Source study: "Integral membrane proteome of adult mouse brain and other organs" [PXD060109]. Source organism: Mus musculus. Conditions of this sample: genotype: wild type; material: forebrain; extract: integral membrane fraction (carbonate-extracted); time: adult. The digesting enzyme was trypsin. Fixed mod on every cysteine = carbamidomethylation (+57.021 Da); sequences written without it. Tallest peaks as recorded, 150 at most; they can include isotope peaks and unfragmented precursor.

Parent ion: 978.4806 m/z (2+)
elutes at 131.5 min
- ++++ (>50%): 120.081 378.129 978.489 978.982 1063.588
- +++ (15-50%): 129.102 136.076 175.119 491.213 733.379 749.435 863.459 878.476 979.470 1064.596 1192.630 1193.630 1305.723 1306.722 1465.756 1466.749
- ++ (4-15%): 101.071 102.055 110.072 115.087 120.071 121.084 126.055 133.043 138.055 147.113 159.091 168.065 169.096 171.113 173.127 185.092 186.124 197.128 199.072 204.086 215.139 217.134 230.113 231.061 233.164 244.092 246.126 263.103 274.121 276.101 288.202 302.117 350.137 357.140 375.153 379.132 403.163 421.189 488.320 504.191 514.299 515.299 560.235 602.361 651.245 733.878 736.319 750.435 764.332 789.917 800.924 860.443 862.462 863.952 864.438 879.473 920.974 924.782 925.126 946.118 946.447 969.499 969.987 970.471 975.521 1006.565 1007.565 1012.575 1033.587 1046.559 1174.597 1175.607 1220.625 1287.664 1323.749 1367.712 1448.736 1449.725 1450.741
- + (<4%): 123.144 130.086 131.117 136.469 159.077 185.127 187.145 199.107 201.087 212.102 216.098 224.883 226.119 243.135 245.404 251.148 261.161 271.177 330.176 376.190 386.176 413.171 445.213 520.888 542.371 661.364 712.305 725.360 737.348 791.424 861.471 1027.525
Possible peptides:
1. DDFLCLEGKEFNSLIR (99%)
Calculated mass: 1954.9459 Da
Error: +0.4 ppm
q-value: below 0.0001
Source protein: Plasma membrane calcium-transporting ATPase 4 (Atp2b4, Q6Q477)
Location: 718-733
Organism: Mus musculus
Ions assigned:
- y1, 175.119
- y2, 288.202
- y4, 488.320
- y5, 602.361
- y6, 749.435
- y7, 878.476
- y8, 1006.565
- y9, 1063.588
- y10, 1192.630
- y11, 1305.723
- y12, 1465.756
- y12++, 733.379
- y13++, 789.917
- y14++, 863.459
- y15++, 920.974
- b2, 231.061
- b3, 378.129
- b4, 491.213
- b5, 651.245
- b6, 764.332
- y2-NH3, 271.177
- y9-NH3, 1046.559
- y10-NH3, 1175.607
- y12-NH3, 1448.736
- a3, 350.137
- internal GK, 186.124
- internal LE-CO, 215.139
- internal FL-CO, 233.164
- internal LE, 243.135
- internal LC-CO, 246.126
- internal FL, 261.161
- internal DF, 263.103
- internal LC, 274.121
- internal DFL, 376.190
- internal CLE, 403.163
- internal FLC, 421.189
- imm E, 102.055
- imm F, 120.081
- imm C(cam), 133.043
- imm F isotope, 121.084
- b3 isotope, 379.132
- y12++ isotope, 733.878
- y6 isotope, 750.435
- y7 isotope, 879.473
- y8 isotope, 1007.565
- y9 isotope, 1064.596
- y10 isotope, 1193.630
- y11 isotope, 1306.722
- y12 isotope, 1466.749